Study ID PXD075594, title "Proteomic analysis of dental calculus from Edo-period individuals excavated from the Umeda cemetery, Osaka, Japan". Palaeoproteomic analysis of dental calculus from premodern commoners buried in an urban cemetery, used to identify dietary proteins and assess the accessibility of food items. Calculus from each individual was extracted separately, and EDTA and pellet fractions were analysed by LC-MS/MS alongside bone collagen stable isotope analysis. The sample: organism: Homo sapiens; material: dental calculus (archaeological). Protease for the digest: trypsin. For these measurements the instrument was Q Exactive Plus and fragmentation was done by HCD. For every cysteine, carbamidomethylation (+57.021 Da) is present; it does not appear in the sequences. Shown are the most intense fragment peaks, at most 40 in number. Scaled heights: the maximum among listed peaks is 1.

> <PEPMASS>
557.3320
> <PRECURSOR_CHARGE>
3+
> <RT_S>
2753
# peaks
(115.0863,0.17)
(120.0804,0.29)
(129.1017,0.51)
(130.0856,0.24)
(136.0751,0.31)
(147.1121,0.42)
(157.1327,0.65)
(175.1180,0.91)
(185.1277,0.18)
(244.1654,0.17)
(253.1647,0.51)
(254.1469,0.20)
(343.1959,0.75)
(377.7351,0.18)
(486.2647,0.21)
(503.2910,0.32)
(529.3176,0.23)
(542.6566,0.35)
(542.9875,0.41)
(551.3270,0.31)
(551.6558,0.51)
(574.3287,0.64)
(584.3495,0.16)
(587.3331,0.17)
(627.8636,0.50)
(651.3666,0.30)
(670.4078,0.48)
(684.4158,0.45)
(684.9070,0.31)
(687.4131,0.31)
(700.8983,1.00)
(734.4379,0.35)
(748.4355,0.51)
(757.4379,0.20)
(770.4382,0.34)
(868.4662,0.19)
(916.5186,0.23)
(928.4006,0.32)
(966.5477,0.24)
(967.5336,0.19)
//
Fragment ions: y1 = 175.12, y4 = 503.29, y5 = 574.33, y6 = 687.41, y8 = 916.52, y10^2 = 587.33, y11^2 = 651.37, y12^2 = 700.90, b6^2 = 377.74, b10^2 = 584.35, b11^2 = 627.86, b13^2 = 748.44, y4-NH3 = 486.26, y13-NH3^2 = 770.44, b2-NH3 = 253.16, b8-NH3 = 966.55, precursor-H2O^3 = 551.33, precursor-NH3^3 = 551.66, int IA-CO = 157.13, int IA = 185.13, int TQI = 343.20
Possible sequences:
  LRVQTRTQIASLQR, 99%
Elemental formula: C70H128N26O21
Error: -0.3 ppm
Backbone bonds with an ion: 9 of 13
Observed mass: 1668.974 Da
Order not shown by the fragments: L1-R2, T5-R6, T7-Q8, L12-Q13